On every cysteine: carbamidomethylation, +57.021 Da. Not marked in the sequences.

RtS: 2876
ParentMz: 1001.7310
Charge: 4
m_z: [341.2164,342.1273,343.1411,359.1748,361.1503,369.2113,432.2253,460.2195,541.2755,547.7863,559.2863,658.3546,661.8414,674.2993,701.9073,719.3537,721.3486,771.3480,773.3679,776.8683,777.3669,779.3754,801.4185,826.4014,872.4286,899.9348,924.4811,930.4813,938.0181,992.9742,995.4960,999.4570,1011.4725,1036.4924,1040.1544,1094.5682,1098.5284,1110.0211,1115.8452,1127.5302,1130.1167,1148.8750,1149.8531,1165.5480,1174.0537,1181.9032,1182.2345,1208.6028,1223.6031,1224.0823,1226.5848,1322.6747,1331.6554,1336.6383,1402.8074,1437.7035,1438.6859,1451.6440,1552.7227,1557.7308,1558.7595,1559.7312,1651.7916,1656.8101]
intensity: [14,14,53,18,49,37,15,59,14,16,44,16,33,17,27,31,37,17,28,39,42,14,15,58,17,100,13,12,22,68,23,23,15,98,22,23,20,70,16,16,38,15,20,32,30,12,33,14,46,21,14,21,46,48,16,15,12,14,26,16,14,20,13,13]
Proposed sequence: unidentified
Neutral mass: 4002.895 Da

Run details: The digesting enzyme was trypsin. Recorded with HCD fragmentation (instrument: Q Exactive).